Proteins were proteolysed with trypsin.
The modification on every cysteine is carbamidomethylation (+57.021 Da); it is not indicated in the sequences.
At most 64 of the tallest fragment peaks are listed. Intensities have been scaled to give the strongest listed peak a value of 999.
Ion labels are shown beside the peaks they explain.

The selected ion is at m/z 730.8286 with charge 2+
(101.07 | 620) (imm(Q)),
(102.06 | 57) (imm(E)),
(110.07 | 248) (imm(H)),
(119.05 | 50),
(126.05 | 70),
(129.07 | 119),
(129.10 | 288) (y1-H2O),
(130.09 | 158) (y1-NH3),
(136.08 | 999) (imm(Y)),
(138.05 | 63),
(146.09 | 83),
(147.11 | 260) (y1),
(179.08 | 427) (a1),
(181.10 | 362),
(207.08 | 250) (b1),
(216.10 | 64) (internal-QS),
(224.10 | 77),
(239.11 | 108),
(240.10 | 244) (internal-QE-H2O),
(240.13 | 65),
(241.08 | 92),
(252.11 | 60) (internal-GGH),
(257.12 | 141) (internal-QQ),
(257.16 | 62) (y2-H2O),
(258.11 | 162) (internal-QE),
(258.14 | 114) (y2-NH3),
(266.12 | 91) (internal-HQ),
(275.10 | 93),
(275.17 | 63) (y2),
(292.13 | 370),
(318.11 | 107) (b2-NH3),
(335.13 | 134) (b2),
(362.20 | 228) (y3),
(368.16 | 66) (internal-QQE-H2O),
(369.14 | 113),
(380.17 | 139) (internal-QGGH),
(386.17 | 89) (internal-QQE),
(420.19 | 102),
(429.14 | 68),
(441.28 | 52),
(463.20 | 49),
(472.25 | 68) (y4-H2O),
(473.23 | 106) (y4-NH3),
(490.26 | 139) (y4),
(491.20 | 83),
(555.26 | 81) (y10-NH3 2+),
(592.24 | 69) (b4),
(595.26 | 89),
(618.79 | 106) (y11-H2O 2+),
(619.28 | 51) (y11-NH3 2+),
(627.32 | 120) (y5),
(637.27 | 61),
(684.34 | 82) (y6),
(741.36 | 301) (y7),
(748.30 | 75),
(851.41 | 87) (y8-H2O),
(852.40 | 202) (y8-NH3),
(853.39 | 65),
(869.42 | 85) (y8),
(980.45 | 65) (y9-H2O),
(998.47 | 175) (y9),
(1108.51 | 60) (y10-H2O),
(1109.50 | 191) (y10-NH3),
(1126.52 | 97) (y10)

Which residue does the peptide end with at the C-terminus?
K = lysine.

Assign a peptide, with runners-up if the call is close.
1. [Carbamyl]-YQQEQGGHQSQK | 90%